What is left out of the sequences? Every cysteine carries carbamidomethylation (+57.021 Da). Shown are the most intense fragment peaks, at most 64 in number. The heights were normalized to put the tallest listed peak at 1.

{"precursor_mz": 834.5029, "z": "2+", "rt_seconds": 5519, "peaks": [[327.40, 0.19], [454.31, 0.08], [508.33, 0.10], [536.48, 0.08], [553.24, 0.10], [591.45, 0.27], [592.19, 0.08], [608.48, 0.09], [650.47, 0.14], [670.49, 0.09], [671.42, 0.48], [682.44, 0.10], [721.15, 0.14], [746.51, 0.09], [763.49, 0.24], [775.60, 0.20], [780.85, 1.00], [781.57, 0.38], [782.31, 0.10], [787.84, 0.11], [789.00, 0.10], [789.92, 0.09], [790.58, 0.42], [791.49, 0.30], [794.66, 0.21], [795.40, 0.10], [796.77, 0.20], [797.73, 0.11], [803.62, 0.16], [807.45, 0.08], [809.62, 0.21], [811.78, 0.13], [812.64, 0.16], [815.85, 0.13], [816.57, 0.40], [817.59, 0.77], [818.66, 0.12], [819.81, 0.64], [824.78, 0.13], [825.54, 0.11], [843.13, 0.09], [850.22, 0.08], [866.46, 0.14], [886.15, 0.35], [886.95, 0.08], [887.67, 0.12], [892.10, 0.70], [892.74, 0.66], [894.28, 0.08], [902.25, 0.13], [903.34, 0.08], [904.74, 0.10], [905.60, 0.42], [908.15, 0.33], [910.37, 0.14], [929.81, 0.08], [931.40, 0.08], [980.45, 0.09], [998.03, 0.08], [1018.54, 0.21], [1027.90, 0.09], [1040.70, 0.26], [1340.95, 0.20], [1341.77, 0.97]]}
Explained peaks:
608.48  y5
905.60  y8
1018.54  y9
1341.77  y12
671.42  y12 2+
721.15  y13 2+
650.47  b6
763.49  b7
931.40  b9
746.51  b7-NH3
816.57  b8-H2O
Peptide: NLVPLLLAPENLVEK(+6)
Assignment confidence: 60%
Competing matches: n/a

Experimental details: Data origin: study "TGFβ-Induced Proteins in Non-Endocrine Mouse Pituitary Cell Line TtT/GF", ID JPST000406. Sample source (organism): Mus musculus. Recorded for this sample: strain: TtT/GF; material: cultured cells; silac mix: vehicle (light) and TGFβ (heavy); fraction: fraction 5. The digest was prepared with trypsin. The experiment used LTQ Orbitrap as its mass spectrometer. Low-resolution MS/MS; allow 0.5 m/z on fragment masses.